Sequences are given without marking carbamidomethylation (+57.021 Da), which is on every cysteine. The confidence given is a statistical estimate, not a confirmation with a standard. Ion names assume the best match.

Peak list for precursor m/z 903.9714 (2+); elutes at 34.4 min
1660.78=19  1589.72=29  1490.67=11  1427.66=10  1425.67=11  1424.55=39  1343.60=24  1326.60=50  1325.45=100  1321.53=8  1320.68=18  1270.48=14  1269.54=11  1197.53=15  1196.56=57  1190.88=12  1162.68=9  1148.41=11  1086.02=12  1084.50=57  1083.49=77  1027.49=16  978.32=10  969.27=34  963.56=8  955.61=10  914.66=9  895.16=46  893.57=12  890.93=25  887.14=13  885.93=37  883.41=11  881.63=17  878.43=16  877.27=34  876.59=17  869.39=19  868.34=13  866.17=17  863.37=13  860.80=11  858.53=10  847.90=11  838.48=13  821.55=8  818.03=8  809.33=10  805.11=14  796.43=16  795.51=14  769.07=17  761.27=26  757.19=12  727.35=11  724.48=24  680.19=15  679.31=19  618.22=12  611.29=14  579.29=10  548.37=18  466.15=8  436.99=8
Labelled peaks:
* 579.29 = y5
* 809.33 = y7
* 969.27 = y8
* 1083.49 = y9
* 1196.56 = y10
* 1325.45 = y11
* 1424.55 = y12
* 611.29 = b6
* 724.48 = b7
* 838.48 = b8
* 1343.60 = b12
* 1490.67 = b13
* 1589.72 = b14
* 1660.78 = b15
* 821.55 = b8-NH3
* 895.16 = prec-H2O 2+
* 1084.50 = y9 isotope
* 1197.53 = y10 isotope
* 1326.60 = y11 isotope
* 1425.67 = y12 isotope
Shortlist: {"IGVLVEINCETDFVAK": "99%"}
PTMs: only the fixed ones | Molecular formula: C80H131N19O26S | Error: +2.7 ppm | Share of listed intensity explained: 50% | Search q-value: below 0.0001 | Protein's organism: Eubacterium limosum | Precursor neutral mass: 1805.928 Da | Order not fixed by the main ion series: I1-L4, E10-T11

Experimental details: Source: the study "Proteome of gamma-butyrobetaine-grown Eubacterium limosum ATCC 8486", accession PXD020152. The specimen is from Eubacterium limosum. Recorded for this sample: strain: ATCC 8486; genome: CP019962.1; material: cells; treatment: gamma-butyrobetaine as growth substrate; dose: 50 mM; medium: defined anaerobic low salt medium. The proteins underwent trypsin digestion. MS instrument: Orbitrap Fusion. The fragment scans are low resolution (about ±0.5 m/z).